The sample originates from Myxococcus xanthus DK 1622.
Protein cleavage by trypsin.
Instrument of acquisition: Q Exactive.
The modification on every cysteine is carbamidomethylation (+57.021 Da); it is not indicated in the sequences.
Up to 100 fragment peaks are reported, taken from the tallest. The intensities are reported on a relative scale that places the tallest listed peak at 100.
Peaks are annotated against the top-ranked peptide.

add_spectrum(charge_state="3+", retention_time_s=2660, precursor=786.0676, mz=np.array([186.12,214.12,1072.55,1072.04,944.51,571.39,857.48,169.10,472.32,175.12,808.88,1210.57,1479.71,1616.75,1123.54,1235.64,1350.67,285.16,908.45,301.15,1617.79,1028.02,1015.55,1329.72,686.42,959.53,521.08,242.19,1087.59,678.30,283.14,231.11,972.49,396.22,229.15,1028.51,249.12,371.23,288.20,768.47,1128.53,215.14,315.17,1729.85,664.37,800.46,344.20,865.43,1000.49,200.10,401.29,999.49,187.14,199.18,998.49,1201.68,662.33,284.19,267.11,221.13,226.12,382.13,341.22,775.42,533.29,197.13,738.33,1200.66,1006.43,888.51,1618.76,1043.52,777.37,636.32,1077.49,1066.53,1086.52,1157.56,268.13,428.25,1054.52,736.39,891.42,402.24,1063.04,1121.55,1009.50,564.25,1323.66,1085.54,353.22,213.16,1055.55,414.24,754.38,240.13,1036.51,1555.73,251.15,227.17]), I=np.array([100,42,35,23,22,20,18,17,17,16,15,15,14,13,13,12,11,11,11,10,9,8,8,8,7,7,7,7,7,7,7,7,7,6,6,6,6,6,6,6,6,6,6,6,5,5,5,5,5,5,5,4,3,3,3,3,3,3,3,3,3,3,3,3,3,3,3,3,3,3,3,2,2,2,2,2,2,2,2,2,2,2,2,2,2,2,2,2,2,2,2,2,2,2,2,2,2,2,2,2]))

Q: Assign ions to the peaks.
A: [(186.12, "a2+"), (214.12, "b2+"), (1072.55, "y20++ isotope"), (1072.04, "y20++"), (944.51, "y9+"), (571.39, "y5+"), (857.48, "y8+"), (472.32, "y4+"), (175.12, "y1+"), (808.88, "y15++"), (1479.71, "y14+"), (1616.75, "y15+"), (1235.64, "y12+"), (1350.67, "y13+"), (285.16, "b3+"), (301.15, "internal AQT"), (1028.02, "y19-NH3++"), (1015.55, "y10+"), (686.42, "y6+"), (283.14, "internal AQT-H2O"), (972.49, "y18++"), (288.20, "y2+"), (215.14, "internal TI"), (1729.85, "y16+"), (800.46, "y7+"), (865.43, "y16++"), (200.10, "internal AQ"), (401.29, "y3+"), (187.14, "internal TI-CO"), (267.11, "internal HE"), (382.13, "internal HED"), (197.13, "internal TI-H2O"), (268.13, "b3-NH3+"), (1063.04, "y20-H2O++"), (1121.55, "b10+"), (1055.55, "y11-NH3+"), (414.24, "internal AQTI"), (1036.51, "y19++"), (251.15, "internal IH")]

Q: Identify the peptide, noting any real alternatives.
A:
- NVAQTIIHEDYGASGNDVALLR, probability 99%
Likely co-fragmented peptide: IISNIYYPGFNADNVNTQCR (3+, m/z 787.04): b2+ 227.17, b4+ 428.25, y4+ 564.25, y5+ 678.30, y6+ 777.37, y8+ 1006.43